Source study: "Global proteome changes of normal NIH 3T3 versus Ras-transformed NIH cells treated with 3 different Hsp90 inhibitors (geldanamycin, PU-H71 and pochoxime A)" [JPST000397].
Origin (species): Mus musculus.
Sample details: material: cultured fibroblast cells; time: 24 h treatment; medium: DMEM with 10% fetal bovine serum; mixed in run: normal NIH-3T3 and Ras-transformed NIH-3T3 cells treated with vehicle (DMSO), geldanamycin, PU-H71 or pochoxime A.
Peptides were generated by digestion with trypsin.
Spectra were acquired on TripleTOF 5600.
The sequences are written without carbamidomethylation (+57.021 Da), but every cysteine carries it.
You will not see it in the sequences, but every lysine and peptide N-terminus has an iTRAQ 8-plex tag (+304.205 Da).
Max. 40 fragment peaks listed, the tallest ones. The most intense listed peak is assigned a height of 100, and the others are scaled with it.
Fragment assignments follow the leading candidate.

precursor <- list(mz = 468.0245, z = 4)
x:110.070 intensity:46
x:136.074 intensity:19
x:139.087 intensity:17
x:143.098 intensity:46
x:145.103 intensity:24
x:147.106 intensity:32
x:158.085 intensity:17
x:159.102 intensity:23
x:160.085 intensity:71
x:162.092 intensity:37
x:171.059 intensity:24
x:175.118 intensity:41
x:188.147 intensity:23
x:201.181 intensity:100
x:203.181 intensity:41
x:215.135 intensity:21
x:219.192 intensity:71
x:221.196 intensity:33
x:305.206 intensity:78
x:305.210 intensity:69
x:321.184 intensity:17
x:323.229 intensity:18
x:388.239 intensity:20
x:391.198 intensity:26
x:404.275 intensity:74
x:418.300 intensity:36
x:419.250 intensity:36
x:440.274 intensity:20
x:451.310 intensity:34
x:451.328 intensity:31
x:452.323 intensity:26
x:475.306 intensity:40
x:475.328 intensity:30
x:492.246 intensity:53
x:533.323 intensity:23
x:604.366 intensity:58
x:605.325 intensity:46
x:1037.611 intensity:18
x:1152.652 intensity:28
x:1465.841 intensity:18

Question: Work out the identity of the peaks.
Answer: 175.118: y1; 391.198: y3; 404.275: b1; 492.246: y4; 604.366: b3; 605.325: y5; 1037.611: y6; 1152.652: y7; 1465.841: y10

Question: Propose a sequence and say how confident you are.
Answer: VAELDKITSER - 90%

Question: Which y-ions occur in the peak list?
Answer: y1, y3, y4, y5, y6, y7 and y10.

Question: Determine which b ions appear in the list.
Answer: b1 and b3.